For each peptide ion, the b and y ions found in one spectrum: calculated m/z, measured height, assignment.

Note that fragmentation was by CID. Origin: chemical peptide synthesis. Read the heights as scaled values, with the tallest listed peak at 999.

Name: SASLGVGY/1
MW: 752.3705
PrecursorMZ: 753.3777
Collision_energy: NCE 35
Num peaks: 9
239.103 50 y2
338.171 30 y3
359.193 30 b4
395.193 160 y4
416.214 130 b5
508.277 270 y5
515.282 999 b6
572.304 440 b7
595.309 350 y6

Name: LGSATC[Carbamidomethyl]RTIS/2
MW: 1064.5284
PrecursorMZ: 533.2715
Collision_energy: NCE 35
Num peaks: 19
171.113 11 b2
219.134 22 y2
258.145 22 b3
329.182 22 b4
369.184 22 y6++
373.684 22 b7++
424.208 119 b8++
430.230 65 b5
448.219 76 y8++
476.283 65 y4
480.750 999 b9++
636.313 130 y5
737.361 195 y6
746.361 65 b7
808.398 54 y7
847.409 130 b8
895.430 54 y8
952.452 43 y9
960.493 22 b9

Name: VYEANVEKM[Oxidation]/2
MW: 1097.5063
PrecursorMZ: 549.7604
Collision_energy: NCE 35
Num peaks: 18
166.053 90 y1
263.139 430 b2
294.148 200 y2
392.182 180 b3
418.695 30 y7++
423.191 310 y3
463.219 120 b4
467.237 20 b8++
500.226 180 y8++
522.259 150 y4
577.262 60 b5
636.302 290 y5
676.330 190 b6
707.339 509 y6
805.373 160 b7
836.382 999 y7
933.468 240 b8
999.445 60 y8

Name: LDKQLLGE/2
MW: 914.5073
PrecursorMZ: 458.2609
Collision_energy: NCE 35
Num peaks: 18
148.060 150 y1
205.082 659 y2
229.118 230 b2
243.140 20 b4++
318.166 280 y3
344.205 10 y6++
356.224 30 b6++
357.213 40 b3
384.734 60 b7++
401.719 50 y7++
431.250 90 y4
485.272 60 b4
559.309 80 y5
598.356 370 b5
687.404 669 y6
711.440 999 b6
768.461 210 b7
802.430 250 y7

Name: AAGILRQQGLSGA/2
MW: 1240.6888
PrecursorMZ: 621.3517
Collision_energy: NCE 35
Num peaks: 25
234.108 260 y3
313.187 50 b4
347.193 40 y4
404.214 170 y5
408.720 10 y8++
419.748 30 b8++
426.271 110 b5
448.259 150 b9++
465.262 20 y9++
504.801 420 b10++
521.804 90 y10++
532.273 569 y6
548.317 929 b11++
550.315 50 y11++
576.828 589 b12++
582.372 210 b6
585.833 130 y12++
660.331 100 y7
710.431 210 b7
816.432 330 y8
838.489 609 b8
895.511 210 b9
929.516 50 y9
1008.595 999 b10
1095.627 30 b11

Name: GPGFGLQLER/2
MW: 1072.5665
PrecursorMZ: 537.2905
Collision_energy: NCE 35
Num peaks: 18
175.119 50 y1
212.103 70 b3
304.162 90 y2
359.171 130 b4
416.193 70 b5
417.246 180 y3
431.743 30 y7++
460.253 30 y8++
508.780 220 y9++
529.277 100 b6
545.304 230 y4
657.336 40 b7
658.388 190 y5
715.410 999 y6
770.420 50 b8
862.478 150 y7
899.462 90 b9
919.500 240 y8

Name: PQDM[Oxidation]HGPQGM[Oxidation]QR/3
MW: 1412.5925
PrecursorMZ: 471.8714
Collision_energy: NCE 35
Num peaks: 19
226.119 40 b2
313.124 20 b5++
341.146 100 b3
341.634 60 b6++
366.677 80 y6++
395.187 270 y7++
450.213 999 y3
454.190 200 b8++
463.717 40 y8++
488.181 20 b4
507.234 80 y4
537.234 100 y9++
594.748 180 y10++
625.240 140 b5
635.293 20 y5
658.777 30 y11++
682.261 20 b6
732.346 50 y6
789.367 10 y7

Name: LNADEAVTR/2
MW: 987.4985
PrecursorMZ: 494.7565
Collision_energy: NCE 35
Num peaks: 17
175.119 60 y1
228.134 450 b2
276.167 300 y2
299.171 150 b3
375.235 240 y3
381.193 30 y7++
414.198 100 b4
438.215 110 y8++
446.272 330 y4
543.241 60 b5
575.315 340 y5
614.278 40 b6
690.342 420 y6
713.346 60 b7
761.379 999 y7
814.394 20 b8
875.422 120 y8

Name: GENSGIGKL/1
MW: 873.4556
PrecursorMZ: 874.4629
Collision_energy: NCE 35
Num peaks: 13
260.197 40 y2
301.114 90 b3
317.218 320 y3
388.146 30 b4
430.302 170 y4
445.168 100 b5
487.324 270 y5
558.252 559 b6
574.356 450 y6
615.273 230 b7
688.399 999 y7
743.368 450 b8
817.441 20 y8

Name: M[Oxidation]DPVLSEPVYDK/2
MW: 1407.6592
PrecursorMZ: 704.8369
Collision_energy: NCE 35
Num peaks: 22
262.140 60 y2
263.070 190 b2
360.122 40 b3
425.203 110 y3
459.191 260 b4
524.271 20 y4
572.275 579 b5
573.806 719 y10++
621.324 549 y5
631.319 20 y11++
659.307 220 b6
750.367 330 y6
788.349 240 b7
837.399 999 y7
885.402 30 b8
950.483 629 y8
984.471 70 b9
1049.551 90 y9
1146.604 969 y10
1147.534 440 b10
1261.631 20 y11
1262.561 60 b11